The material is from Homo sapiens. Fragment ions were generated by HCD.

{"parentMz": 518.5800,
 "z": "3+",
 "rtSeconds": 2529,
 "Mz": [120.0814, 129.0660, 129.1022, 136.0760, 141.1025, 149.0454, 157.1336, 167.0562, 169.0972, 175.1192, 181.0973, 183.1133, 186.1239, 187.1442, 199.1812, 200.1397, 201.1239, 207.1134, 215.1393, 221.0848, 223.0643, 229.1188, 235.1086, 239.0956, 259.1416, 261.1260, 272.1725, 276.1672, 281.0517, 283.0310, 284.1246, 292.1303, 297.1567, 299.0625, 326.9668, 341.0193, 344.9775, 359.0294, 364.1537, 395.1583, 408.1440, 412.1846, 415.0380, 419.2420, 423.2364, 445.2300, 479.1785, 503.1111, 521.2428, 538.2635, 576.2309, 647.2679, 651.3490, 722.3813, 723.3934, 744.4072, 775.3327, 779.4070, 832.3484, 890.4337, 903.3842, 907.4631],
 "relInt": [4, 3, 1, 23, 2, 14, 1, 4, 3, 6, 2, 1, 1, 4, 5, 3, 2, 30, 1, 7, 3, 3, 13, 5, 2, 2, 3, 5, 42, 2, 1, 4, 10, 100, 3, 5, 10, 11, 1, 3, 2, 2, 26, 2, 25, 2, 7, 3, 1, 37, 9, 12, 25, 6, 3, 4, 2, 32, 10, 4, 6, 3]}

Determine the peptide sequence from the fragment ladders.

Precursor m/z 518.5800, charge 3+, neutral mass 1552.718 Da.

Beginning at water plus a proton (19.018), read the y ions from the C-terminus:
y1 175.1192: +156.1014 = R
y2 276.1672: +101.0480 = T
y3 423.2364: +147.0692 = F
y4 538.2635: +115.0271 = D
y5 651.3490: +113.0855 = L/I
y6 722.3813: +71.0323 = A
y7 779.4070: +57.0257 = G
y8 907.4631: +128.0561 = Q
Gap from the last y ion to MH+: 646.26 = a gap that this step does not resolve

b ladder from the N-terminus, baseline proton = 1.007:
b2 235.1086: +234.1013 = a gap, perhaps A + Y, or F + S, or H + P
b3 364.1537: +129.0451 = E
b4 479.1785: +115.0248 = D
b5 576.2309: +97.0524 = P
b6 647.2679: +71.0370 = A
b7 775.3327: +128.0648 = Q
b8 832.3484: +57.0157 = G
b9 903.3842: +71.0358 = A

Reading, N- to C-terminus: <234.1013>EDPAQGALDFTR (unresolved stretches are given as masses). I and L are not distinguished.

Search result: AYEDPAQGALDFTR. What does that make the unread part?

The gap of 234.1013 is AY, calculated 234.100.
Its calculated mass is 1552.716 Da, and the precursor gives 1552.718.

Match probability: 99%
Ion assignments: y1 175.12, y2 276.17, y3 423.24, y4 538.26, y5 651.35, y6 722.38, y7 779.41, y8 907.46, b2 235.11, b3 364.15, b4 479.18, b5 576.23, b6 647.27, b7 775.33, b8 832.35, b9 903.38, y2-NH3 259.14, y8-NH3 890.43, y8-H2O^2 445.23, a2 207.11, internal-GA 129.07, internal-PA-CO 141.10, internal-PA 169.10, internal-LD-CO 201.12, internal-LD 229.12, internal-DPA 284.12, internal-PAQ 297.16, internal-YED 408.14, internal-DPAQ 412.18, imm. F 120.08, imm. Y 136.08